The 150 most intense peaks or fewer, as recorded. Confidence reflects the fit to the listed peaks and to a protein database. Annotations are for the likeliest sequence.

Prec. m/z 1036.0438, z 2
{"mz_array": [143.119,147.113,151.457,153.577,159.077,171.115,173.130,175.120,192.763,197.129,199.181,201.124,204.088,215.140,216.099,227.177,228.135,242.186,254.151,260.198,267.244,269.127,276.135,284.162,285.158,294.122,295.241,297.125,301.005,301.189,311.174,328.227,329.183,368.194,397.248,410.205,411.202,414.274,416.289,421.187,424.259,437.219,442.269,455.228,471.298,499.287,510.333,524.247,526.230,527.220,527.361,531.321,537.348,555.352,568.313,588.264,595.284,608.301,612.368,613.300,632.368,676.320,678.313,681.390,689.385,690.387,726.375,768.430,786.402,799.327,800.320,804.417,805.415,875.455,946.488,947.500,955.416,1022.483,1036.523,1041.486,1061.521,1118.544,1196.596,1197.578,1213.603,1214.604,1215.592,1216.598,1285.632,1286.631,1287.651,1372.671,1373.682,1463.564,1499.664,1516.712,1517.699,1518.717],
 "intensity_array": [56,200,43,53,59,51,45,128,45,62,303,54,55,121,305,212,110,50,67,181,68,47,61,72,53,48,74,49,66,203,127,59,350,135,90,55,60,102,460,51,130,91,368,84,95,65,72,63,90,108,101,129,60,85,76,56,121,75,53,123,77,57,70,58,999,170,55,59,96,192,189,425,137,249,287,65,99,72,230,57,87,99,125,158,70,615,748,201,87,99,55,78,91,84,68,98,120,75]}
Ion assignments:
147.113	y1 +K
260.198	y2 +L
416.289	y4 +GV
531.321	y5 +D
632.368	y6 +T
689.385	y7 +G
804.417	y8 +N[+0.9840]
875.455	y9 +A
946.488	y10 +A
1214.604	y13 +PGN
1285.632	y14 +A
1372.671	y15 +S
1516.712	y17 +GS
227.177	b2 +LI
328.227	b3 +T
442.269	b5 +GG
555.352	b6 +L
612.368	b7 +G
242.186	y2-18
786.402	y8-18
1196.596	y13-18
1197.578	y13-17
424.259	b5-18
537.348	b6-18
681.390	b8-18
768.430	b9-18
199.181	a2
414.274	a5
527.361	a6
143.119	internal-GL-28
159.077	internal-TG
171.115	internal-GL
197.129	internal-IT-18
215.140	internal-IT
216.099	internal-TGG
228.135	internal-GGL
269.127	internal-PGN
285.158	internal-GGLG
329.183	internal-ITGG
411.202	internal-PGNAA
526.230	internal-PGNAAN[+0.9840]
690.387	y7 iso1
805.415	y8 iso1
947.500	y10 iso1
1286.631	y14 iso1
1373.682	y15 iso1
Sequences that fit:
1. LITGGLGSSAPGNAAN[+0.9840]GTDGVLK, 99%
Chemical formula: C87H147N25O33; Precursor mass error: +6.6 ppm; Intensity explained: 60%; Bond coverage: 17 of 22; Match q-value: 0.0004; Residues the ladder does not order: P11-N13, G20-V21

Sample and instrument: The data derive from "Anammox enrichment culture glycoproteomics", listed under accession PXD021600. The study covers Candidatus Kuenenia stuttgartensis and Candidatus Brocadia sapporoensis. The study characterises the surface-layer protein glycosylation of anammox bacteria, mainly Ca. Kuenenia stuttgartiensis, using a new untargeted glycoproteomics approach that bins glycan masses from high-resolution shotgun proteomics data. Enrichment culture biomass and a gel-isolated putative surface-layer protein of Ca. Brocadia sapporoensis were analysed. The sample: material: enrichment culture biomass. Digestion of the proteins employed trypsin. MS/MS on Q Exactive, fragmentation by HCD.